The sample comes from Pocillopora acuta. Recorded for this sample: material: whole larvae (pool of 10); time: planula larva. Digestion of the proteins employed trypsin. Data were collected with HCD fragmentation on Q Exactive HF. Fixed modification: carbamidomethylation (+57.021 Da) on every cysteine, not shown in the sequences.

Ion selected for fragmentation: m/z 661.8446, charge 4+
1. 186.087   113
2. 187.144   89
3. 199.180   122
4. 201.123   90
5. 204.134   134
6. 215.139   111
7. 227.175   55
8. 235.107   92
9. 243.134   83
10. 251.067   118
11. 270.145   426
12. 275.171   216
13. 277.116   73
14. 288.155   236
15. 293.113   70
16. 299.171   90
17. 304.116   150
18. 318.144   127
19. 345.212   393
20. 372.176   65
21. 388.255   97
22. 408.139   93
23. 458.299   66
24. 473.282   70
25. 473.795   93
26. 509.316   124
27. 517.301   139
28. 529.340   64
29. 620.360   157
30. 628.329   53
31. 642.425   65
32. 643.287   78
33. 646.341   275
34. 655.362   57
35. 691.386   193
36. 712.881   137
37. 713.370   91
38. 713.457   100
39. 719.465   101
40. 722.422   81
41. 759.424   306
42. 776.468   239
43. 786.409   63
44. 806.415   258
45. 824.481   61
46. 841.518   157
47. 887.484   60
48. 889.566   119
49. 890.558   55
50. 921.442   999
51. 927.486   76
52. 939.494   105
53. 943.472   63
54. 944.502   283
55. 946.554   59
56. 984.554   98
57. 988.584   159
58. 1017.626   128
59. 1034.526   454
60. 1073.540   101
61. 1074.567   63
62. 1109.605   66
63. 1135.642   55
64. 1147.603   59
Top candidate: KVHIAAVGIGAYEDFEGQLEEIAGK
ID confidence: firm, 99%
Molecular formula: C119H186N30O38; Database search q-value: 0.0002
Peak identities: y2 204.134, y3 275.171, y4 388.255, y5 517.301, y6 646.341, y7 759.424, y8 887.484, y9 944.502, y10 1073.540, y23 3+ 806.415, b7 719.465, b8 776.468, b9 889.566, b10 2+ 473.795, b11 1017.626, b11 2+ 509.316, b13 2+ 655.362, b14 2+ 712.881, b15 2+ 786.409, b18 2+ 943.472, y6-H2O 628.329, y9-NH3 927.486, int(GQL) 299.171, int(LEE) 372.176, int(YED) 408.139